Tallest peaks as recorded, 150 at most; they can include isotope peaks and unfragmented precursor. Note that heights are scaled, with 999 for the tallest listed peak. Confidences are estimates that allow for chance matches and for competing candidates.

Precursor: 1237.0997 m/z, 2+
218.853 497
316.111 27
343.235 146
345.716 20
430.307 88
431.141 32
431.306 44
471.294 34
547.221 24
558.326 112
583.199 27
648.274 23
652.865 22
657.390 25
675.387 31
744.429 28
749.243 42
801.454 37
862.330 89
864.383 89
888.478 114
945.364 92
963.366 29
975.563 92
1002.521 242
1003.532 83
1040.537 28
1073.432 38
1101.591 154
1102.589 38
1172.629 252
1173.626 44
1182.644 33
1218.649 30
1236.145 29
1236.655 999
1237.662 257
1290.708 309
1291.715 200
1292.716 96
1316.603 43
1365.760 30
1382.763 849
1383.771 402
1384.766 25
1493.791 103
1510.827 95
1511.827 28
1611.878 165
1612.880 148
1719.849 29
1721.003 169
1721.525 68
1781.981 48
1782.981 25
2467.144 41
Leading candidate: DAEDC(cam)TGLTQPIAVNSGSVSGAPVK
Confidence: high
Alternatives: -
PTMs: carbamidomethylation on C5 | Chemical formula: C102H169N29O40S | Precursor mass error: +1.9 ppm | Matched intensity: 52% | Protein match: GEO09647p1 (BcDNA:RH17411, Q7JRC0) | Taxon: Drosophila melanogaster
Peak annotations: 343.235: y3, 471.294: y5, 558.326: y6, 657.390: y7, 744.429: y8, 801.454: y9, 888.478: y10, 1002.521: y11, 1101.591: y12, 1172.629: y13, 1382.763: y15, 1510.827: y16, 1611.878: y17, 1781.981: y19, 316.111: b3, 431.141: b4, 749.243: b7, 862.330: b8, 963.366: b9, 1365.760: y15-NH3, 1493.791: y16-NH3, 945.364: b9-H2O, 1073.432: b10-H2O, 1003.532: y11 13C, 1102.589: y12 13C, 1173.626: y13 13C, 1383.771: y15 13C, 1384.766: y15 13C2, 1511.827: y16 13C, 1612.880: y17 13C, 1782.981: y19 13C

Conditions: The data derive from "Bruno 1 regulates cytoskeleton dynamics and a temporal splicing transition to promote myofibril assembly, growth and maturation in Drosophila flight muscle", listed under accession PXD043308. In terms of species, the sample is from Drosophila melanogaster. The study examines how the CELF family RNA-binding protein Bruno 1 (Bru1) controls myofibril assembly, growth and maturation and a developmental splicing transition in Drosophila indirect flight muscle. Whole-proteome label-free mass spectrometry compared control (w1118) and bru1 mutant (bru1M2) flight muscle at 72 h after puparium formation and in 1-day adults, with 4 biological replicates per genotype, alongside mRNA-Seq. Recorded for this sample: material: flight muscle. For digestion, trypsin was used. Fragmentation: HCD; instrument: Q Exactive HF.